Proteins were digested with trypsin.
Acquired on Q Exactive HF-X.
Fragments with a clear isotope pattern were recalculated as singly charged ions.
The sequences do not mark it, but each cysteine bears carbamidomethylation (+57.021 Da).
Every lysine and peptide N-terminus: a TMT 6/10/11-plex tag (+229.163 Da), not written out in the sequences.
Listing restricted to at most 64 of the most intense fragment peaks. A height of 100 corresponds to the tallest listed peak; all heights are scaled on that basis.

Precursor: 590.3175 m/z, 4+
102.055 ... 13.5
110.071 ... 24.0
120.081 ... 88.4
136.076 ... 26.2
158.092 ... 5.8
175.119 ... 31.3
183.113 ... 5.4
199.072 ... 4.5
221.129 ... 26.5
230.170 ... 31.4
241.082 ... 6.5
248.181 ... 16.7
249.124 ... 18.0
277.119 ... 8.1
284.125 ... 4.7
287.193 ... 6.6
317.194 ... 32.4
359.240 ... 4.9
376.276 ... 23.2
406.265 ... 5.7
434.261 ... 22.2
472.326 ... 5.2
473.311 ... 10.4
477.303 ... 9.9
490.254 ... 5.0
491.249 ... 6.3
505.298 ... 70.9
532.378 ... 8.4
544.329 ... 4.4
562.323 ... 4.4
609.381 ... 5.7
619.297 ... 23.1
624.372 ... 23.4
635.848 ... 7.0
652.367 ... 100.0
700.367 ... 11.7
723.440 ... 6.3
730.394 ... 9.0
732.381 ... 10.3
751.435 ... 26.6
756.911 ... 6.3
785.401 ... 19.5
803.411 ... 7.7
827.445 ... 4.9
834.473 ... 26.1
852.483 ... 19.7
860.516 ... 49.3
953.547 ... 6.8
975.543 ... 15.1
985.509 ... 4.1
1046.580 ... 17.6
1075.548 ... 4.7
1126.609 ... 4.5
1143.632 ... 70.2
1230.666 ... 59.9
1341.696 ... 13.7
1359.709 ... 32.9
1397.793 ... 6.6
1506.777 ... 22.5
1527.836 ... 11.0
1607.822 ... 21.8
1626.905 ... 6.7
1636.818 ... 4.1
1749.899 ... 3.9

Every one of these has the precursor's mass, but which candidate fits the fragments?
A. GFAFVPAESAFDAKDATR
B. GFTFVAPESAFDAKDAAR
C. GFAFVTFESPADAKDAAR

C: GFAFVTFESPADAKDAAR. In terms of matched b and y ions, the counts are 7 for A, 8 for B and 16 for C.

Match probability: 0.99
Marked peaks: [(102.055, "Imm-E"), (120.081, "Imm-F"), (158.092, "y1-NH3"), (175.119, "y1"), (221.129, "int. TF-CO"), (230.170, "intact tag"), (249.124, "int. TF"), (277.119, "int. FE"), (284.125, "int. PAD"), (287.193, "b1"), (317.194, "y3"), (406.265, "a2"), (434.261, "b2"), (477.303, "a3"), (505.298, "b3"), (544.329, "int. DAK"), (624.372, "a4"), (652.367, "b4"), (723.440, "a5"), (751.435, "b5"), (827.445, "int. PADAKD"), (834.473, "b6-H2O"), (852.483, "b6"), (860.516, "y6"), (975.543, "y7"), (1046.580, "y8"), (1126.609, "y9-NH3"), (1143.632, "y9"), (1230.666, "y10"), (1341.696, "y11-H2O"), (1359.709, "y11"), (1506.777, "y12"), (1607.822, "y13")]